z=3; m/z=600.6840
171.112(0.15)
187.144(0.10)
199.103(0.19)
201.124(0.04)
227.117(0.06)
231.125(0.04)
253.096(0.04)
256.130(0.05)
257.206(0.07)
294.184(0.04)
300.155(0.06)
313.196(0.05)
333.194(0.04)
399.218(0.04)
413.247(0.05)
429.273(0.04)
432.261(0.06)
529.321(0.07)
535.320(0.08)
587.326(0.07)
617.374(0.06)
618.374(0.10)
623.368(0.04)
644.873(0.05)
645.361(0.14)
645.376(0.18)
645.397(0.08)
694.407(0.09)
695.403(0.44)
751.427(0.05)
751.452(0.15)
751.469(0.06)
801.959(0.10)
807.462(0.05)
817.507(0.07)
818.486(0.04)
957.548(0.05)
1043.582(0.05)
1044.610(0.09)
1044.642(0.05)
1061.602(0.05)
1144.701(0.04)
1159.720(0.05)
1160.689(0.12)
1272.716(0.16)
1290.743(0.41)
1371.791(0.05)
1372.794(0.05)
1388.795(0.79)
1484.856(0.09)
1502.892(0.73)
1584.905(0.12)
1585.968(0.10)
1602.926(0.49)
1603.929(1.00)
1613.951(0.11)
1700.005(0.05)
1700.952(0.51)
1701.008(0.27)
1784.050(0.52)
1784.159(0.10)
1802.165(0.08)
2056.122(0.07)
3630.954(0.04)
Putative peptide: TPTLVEVSRSLGKVGTR
Probability correct: 90%
Mods: none
Formula: C77H138N24O25
Theoretical neutral mass: 1799.0265 Da
Error: +2.0 ppm
Backbone bonds with an ion: 6 of 16
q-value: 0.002
Protein's organism: Bos taurus
Measured neutral mass: 1799.030 Da
Matched peaks: y3 (333.19) | y4 (432.26) | y6 (617.37) | y12 2+ (644.87) | y13 2+ (694.41) | b3 (300.16) | b4 (413.25) | y10-NH3 (1043.58) | y15-NH3 (1584.91) | a2 (171.11)

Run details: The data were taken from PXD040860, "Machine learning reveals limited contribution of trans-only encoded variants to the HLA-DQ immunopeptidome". The sample derives from Homo sapiens. Experimental condition: run type: fraction series; strain: IHW09043; material: HLA-homozygous B lymphoblastoid cells; medium: RPMI with 15% fetal bovine serum and sodium pyruvate; extract: HLA-DQ-bound peptides (SPVL3 antibody affinity eluate); fraction: RP-HPLC fraction 22. Undigested sample; no protease applied. Spectra from TripleTOF 5600.